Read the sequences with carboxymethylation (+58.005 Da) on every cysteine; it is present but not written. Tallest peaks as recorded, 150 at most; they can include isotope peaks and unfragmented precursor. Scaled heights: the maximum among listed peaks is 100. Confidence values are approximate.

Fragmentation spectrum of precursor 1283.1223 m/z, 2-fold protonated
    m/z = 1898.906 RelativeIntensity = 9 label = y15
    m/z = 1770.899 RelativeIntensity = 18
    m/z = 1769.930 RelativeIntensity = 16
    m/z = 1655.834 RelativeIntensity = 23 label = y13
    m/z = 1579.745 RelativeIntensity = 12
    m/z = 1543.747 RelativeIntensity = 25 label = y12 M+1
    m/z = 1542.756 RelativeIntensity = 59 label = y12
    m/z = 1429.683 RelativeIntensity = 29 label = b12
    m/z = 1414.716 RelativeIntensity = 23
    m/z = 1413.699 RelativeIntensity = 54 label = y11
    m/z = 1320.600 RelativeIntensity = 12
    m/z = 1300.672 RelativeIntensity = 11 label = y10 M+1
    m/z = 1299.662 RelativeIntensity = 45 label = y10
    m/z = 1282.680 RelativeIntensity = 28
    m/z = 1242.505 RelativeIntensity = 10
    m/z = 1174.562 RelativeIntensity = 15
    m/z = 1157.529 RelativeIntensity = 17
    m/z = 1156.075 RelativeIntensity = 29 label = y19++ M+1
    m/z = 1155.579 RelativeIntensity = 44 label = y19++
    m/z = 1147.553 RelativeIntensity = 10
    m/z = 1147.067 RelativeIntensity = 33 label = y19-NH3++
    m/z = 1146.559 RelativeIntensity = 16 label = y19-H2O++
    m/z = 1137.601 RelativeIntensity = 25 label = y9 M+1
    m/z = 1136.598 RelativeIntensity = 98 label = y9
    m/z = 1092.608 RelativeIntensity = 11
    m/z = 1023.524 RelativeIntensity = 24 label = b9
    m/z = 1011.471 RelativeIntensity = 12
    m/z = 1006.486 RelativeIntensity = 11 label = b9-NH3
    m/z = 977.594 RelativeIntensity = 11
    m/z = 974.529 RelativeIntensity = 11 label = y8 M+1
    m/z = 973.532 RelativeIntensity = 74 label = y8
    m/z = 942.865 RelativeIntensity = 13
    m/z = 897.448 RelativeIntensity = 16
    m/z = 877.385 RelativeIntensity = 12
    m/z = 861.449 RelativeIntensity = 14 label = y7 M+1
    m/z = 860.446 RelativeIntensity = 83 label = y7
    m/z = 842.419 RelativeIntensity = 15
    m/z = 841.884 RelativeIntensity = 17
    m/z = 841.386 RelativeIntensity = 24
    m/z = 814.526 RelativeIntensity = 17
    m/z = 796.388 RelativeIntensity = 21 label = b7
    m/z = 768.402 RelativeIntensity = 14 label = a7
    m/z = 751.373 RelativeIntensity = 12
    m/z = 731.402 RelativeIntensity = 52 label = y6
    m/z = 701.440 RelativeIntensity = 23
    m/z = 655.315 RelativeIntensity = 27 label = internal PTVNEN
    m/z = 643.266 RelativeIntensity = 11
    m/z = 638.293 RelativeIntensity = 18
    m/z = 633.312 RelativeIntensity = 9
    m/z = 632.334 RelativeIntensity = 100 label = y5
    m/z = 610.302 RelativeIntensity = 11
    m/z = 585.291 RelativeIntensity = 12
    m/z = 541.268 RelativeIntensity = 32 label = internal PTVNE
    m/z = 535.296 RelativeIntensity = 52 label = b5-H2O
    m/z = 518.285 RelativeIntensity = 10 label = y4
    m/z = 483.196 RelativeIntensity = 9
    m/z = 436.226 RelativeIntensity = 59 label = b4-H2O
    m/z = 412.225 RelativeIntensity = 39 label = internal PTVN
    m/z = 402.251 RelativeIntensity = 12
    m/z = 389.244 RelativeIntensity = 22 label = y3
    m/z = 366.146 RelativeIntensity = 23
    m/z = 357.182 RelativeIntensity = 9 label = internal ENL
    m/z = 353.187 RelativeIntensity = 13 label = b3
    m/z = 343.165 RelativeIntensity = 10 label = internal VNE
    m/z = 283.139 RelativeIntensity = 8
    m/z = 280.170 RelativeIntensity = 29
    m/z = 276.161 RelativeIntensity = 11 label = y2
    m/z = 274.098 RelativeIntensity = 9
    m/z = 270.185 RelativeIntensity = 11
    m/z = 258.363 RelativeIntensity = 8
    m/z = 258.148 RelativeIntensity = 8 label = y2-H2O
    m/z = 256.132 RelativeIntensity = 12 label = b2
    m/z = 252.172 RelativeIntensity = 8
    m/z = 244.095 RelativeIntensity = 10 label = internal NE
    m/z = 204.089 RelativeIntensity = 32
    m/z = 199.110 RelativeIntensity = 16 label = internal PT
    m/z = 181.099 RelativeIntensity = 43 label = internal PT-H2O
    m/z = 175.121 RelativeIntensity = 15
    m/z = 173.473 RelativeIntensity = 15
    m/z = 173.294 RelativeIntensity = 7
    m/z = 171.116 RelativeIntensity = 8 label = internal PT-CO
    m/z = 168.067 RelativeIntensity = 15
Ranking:
1) (+27.99)-NIPTVNENLENYYLEVNELEK | 0.90
Calculated monoisotopic mass: 2564.2282 Da
Share of listed intensity explained: 68%
Residues the ladder does not order: N1-I2, T4-N6, E20-K21

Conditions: The sample was prepared from Sus scrofa. Conditions of this sample: material: small intestinal submucosa; treatment: decellularized (commercial). Enzyme: trypsin. Instrument for these spectra: Orbitrap Fusion.